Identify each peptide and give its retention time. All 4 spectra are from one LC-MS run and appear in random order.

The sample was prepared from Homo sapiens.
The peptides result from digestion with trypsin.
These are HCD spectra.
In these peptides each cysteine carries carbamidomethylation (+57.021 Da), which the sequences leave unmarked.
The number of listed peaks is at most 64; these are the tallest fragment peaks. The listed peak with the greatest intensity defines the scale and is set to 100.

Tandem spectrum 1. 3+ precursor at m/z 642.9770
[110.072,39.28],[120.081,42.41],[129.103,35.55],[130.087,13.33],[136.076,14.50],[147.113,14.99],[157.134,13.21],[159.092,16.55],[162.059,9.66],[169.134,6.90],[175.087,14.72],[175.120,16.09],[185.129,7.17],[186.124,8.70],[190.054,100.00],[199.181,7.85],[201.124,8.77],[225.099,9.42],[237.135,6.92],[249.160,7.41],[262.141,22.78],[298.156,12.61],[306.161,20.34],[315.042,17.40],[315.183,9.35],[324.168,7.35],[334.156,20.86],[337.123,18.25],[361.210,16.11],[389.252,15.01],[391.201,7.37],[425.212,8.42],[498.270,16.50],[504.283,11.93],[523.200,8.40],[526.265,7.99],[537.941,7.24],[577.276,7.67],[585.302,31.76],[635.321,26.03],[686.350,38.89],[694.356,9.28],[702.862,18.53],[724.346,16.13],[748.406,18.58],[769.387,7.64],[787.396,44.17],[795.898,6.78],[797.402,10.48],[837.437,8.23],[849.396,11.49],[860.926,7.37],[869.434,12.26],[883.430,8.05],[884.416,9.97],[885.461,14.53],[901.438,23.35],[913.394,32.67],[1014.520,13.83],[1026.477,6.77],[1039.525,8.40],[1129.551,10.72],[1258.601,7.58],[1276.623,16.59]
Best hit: [Acetyl]-M[Oxidation]FWKFDLNTTSHVDK - firm
Annotated peaks:
[110.072,39.28] H immonium,[120.081,42.41] F immonium,[129.103,35.55] y(1)-H2O,[130.087,13.33] y(1)-NH3,[136.076,14.50] unassigned,[147.113,14.99] y(1),[157.134,13.21] unassigned,[159.092,16.55] W immonium,[162.059,9.66] a(1),[169.134,6.90] unassigned,[175.087,14.72] unassigned,[175.120,16.09] unassigned,[185.129,7.17] unassigned,[186.124,8.70] unassigned,[190.054,100.00] b(1),[199.181,7.85] unassigned,[201.124,8.77] unassigned,[225.099,9.42] int SH,[237.135,6.92] int HV,[249.160,7.41] unassigned,[262.141,22.78] y(2),[298.156,12.61] unassigned,[306.161,20.34] int FW-CO,[315.042,17.40] unassigned,[315.183,9.35] int WK,[324.168,7.35] int SHV,[334.156,20.86] int FW,[337.123,18.25] b(2),[361.210,16.11] y(3),[389.252,15.01] unassigned,[391.201,7.37] int KFD,[425.212,8.42] unassigned,[498.270,16.50] y(4),[504.283,11.93] int KFDL,[523.200,8.40] b(3),[526.265,7.99] unassigned,[537.941,7.24] unassigned,[577.276,7.67] int WKFD,[585.302,31.76] y(5),[635.321,26.03] unassigned,[686.350,38.89] y(6),[694.356,9.28] y(12)-NH3 2+,[702.862,18.53] y(12) 2+,[724.346,16.13] unassigned,[748.406,18.58] unassigned,[769.387,7.64] y(7)-H2O,[787.396,44.17] y(7),[795.898,6.78] y(13) 2+,[797.402,10.48] unassigned,[837.437,8.23] unassigned,[849.396,11.49] b(6)-CH4SO,[860.926,7.37] y(14)-NH3 2+,[869.434,12.26] y(14) 2+,[883.430,8.05] y(8)-H2O,[884.416,9.97] y(8)-NH3,[885.461,14.53] unassigned,[901.438,23.35] y(8),[913.394,32.67] b(6),[1014.520,13.83] y(9),[1026.477,6.77] b(7),[1039.525,8.40] unassigned,[1129.551,10.72] y(10),[1258.601,7.58] y(11)-H2O,[1276.623,16.59] y(11)
Elution time: 50.8 minutes

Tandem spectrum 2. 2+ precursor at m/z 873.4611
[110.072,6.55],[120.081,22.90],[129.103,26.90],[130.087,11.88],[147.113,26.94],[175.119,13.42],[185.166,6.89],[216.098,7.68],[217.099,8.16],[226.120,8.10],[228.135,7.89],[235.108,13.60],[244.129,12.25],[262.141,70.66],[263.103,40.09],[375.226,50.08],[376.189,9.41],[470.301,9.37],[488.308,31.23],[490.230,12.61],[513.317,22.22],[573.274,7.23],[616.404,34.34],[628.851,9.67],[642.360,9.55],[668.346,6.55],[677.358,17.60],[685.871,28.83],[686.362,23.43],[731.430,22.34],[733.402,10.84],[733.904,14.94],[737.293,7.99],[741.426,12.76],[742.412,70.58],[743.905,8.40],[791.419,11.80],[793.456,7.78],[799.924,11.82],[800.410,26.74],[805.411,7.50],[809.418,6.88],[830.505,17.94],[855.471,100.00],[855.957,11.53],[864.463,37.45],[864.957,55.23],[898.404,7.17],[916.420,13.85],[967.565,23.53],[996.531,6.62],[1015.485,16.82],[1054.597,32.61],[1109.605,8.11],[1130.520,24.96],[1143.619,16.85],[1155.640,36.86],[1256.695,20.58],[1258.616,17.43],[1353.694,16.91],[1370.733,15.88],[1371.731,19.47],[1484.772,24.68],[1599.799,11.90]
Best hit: FDLNTTSHVDKLLDK - firm
Annotated peaks:
[110.072,6.55] H immonium,[120.081,22.90] F immonium,[129.103,26.90] y(1)-H2O,[130.087,11.88] y(1)-NH3,[147.113,26.94] y(1),[175.119,13.42] unassigned,[185.166,6.89] unassigned,[216.098,7.68] int NT,[217.099,8.16] unassigned,[226.120,8.10] unassigned,[228.135,7.89] int LN,[235.108,13.60] a(2),[244.129,12.25] y(2)-H2O,[262.141,70.66] y(2),[263.103,40.09] b(2),[375.226,50.08] y(3),[376.189,9.41] b(3),[470.301,9.37] y(4)-H2O,[488.308,31.23] y(4),[490.230,12.61] b(4),[513.317,22.22] unassigned,[573.274,7.23] b(5)-H2O,[616.404,34.34] y(5),[628.851,9.67] y(11) 2+,[642.360,9.55] unassigned,[668.346,6.55] unassigned,[677.358,17.60] y(12)-NH3 2+,[685.871,28.83] y(12) 2+,[686.362,23.43] b(12) 2+,[731.430,22.34] y(6),[733.402,10.84] y(13)-H2O 2+,[733.904,14.94] y(13)-NH3 2+,[737.293,7.99] unassigned,[741.426,12.76] unassigned,[742.412,70.58] y(13) 2+,[743.905,8.40] unassigned,[791.419,11.80] y(14)-NH3 2+,[793.456,7.78] unassigned,[799.924,11.82] y(14) 2+,[800.410,26.74] b(14) 2+,[805.411,7.50] unassigned,[809.418,6.88] unassigned,[830.505,17.94] y(7),[855.471,100.00] unassigned,[855.957,11.53] unassigned,[864.463,37.45] p-H2O 2+,[864.957,55.23] p-NH3 2+,[898.404,7.17] b(8)-H2O,[916.420,13.85] b(8),[967.565,23.53] y(8),[996.531,6.62] unassigned,[1015.485,16.82] b(9),[1054.597,32.61] y(9),[1109.605,8.11] unassigned,[1130.520,24.96] b(10),[1143.619,16.85] unassigned,[1155.640,36.86] y(10),[1256.695,20.58] y(11),[1258.616,17.43] b(11),[1353.694,16.91] b(12)-H2O,[1370.733,15.88] y(12),[1371.731,19.47] y(12) isotope,[1484.772,24.68] b(13),[1599.799,11.90] b(14)
Elution time: 40.6 minutes

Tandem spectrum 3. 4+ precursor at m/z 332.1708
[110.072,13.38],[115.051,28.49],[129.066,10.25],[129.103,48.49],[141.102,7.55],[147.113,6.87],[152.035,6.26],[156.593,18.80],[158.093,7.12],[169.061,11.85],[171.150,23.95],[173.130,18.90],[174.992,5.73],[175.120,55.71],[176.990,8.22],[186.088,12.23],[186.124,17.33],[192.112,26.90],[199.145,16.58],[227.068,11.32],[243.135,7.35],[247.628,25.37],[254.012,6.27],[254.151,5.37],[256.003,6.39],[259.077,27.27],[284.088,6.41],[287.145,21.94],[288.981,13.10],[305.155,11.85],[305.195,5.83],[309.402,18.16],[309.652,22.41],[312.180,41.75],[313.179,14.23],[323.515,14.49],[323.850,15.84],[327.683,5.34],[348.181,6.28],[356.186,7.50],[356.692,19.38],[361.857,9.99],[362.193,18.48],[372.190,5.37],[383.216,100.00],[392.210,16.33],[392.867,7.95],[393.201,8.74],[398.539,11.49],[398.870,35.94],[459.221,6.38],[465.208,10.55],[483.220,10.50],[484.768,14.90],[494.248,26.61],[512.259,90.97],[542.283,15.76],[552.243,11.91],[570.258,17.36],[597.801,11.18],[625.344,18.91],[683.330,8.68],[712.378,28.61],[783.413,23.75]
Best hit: GGQDGKASLEAHR - firm
Annotated peaks:
[110.072,13.38] H immonium,[115.051,28.49] b(2),[129.066,10.25] unassigned,[129.103,48.49] unassigned,[141.102,7.55] unassigned,[147.113,6.87] unassigned,[152.035,6.26] unassigned,[156.593,18.80] y(2) 2+,[158.093,7.12] y(1)-NH3,[169.061,11.85] unassigned,[171.150,23.95] unassigned,[173.130,18.90] unassigned,[174.992,5.73] unassigned,[175.120,55.71] y(1),[176.990,8.22] unassigned,[186.088,12.23] int GQ,[186.124,17.33] int GK,[192.112,26.90] y(3) 2+,[199.145,16.58] unassigned,[227.068,11.32] unassigned,[243.135,7.35] int LE,[247.628,25.37] y(4)-H2O 2+,[254.012,6.27] unassigned,[254.151,5.37] unassigned,[256.003,6.39] unassigned,[259.077,27.27] unassigned,[284.088,6.41] unassigned,[287.145,21.94] unassigned,[288.981,13.10] unassigned,[305.155,11.85] unassigned,[305.195,5.83] unassigned,[309.402,18.16] unassigned,[309.652,22.41] unassigned,[312.180,41.75] y(2),[313.179,14.23] y(5) 2+,[323.515,14.49] y(9) 3+,[323.850,15.84] y(9) 3+ isotope,[327.683,5.34] unassigned,[348.181,6.28] y(6)-NH3 2+,[356.186,7.50] unassigned,[356.692,19.38] y(6) 2+,[361.857,9.99] y(10) 3+,[362.193,18.48] unassigned,[372.190,5.37] int DGKA,[383.216,100.00] y(3),[392.210,16.33] y(7) 2+,[392.867,7.95] unassigned,[393.201,8.74] unassigned,[398.539,11.49] unassigned,[398.870,35.94] unassigned,[459.221,6.38] unassigned,[465.208,10.55] unassigned,[483.220,10.50] unassigned,[484.768,14.90] y(9) 2+,[494.248,26.61] y(4)-H2O,[512.259,90.97] y(4),[542.283,15.76] y(10) 2+,[552.243,11.91] unassigned,[570.258,17.36] unassigned,[597.801,11.18] y(11)-NH3 2+,[625.344,18.91] y(5),[683.330,8.68] unassigned,[712.378,28.61] y(6),[783.413,23.75] y(7)
Elution time: 20.2 minutes

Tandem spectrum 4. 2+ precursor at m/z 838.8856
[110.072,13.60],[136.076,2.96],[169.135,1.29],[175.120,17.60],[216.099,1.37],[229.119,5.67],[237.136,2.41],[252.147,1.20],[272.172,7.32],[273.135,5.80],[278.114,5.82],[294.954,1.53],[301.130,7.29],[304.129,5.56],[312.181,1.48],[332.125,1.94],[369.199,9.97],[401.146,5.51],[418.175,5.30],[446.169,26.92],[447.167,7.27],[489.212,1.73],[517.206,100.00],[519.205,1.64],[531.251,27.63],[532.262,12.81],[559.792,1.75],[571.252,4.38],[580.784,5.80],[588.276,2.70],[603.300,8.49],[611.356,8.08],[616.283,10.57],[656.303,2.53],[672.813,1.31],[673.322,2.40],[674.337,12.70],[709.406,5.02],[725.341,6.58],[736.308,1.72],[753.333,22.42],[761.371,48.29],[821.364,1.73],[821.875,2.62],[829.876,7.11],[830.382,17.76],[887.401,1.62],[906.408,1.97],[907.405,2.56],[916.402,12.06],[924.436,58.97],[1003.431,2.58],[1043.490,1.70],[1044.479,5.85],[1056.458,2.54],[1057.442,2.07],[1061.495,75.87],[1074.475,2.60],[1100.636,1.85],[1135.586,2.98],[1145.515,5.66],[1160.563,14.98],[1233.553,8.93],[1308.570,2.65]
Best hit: [Gln->pyro-Glu]-QGYNAVHYSAAYGHR - firm
Annotated peaks:
[110.072,13.60] H immonium,[136.076,2.96] Y immonium,[169.135,1.29] unassigned,[175.120,17.60] y(1),[216.099,1.37] unassigned,[229.119,5.67] unassigned,[237.136,2.41] int VH,[252.147,1.20] unassigned,[272.172,7.32] unassigned,[273.135,5.80] int HY-CO,[278.114,5.82] int YN,[294.954,1.53] unassigned,[301.130,7.29] int HY,[304.129,5.56] a(3),[312.181,1.48] y(2),[332.125,1.94] b(3),[369.199,9.97] y(3),[401.146,5.51] unassigned,[418.175,5.30] a(4),[446.169,26.92] b(4),[447.167,7.27] unassigned,[489.212,1.73] a(5),[517.206,100.00] b(5),[519.205,1.64] unassigned,[531.251,27.63] y(9) 2+,[532.262,12.81] y(4),[559.792,1.75] unassigned,[571.252,4.38] unassigned,[580.784,5.80] y(10) 2+,[588.276,2.70] unassigned,[603.300,8.49] y(5),[611.356,8.08] unassigned,[616.283,10.57] unassigned,[656.303,2.53] unassigned,[672.813,1.31] unassigned,[673.322,2.40] y(12) 2+,[674.337,12.70] y(6),[709.406,5.02] unassigned,[725.341,6.58] a(7),[736.308,1.72] b(7)-NH3,[753.333,22.42] b(7),[761.371,48.29] y(7),[821.364,1.73] unassigned,[821.875,2.62] unassigned,[829.876,7.11] p-H2O 2+,[830.382,17.76] unassigned,[887.401,1.62] unassigned,[906.408,1.97] unassigned,[907.405,2.56] y(8)-NH3,[916.402,12.06] b(8),[924.436,58.97] y(8),[1003.431,2.58] b(9),[1043.490,1.70] y(9)-H2O,[1044.479,5.85] unassigned,[1056.458,2.54] b(10)-H2O,[1057.442,2.07] b(10)-NH3,[1061.495,75.87] y(9),[1074.475,2.60] b(10),[1100.636,1.85] unassigned,[1135.586,2.98] unassigned,[1145.515,5.66] b(11),[1160.563,14.98] y(10),[1233.553,8.93] unassigned,[1308.570,2.65] b(12)
Elution time: 30.5 minutes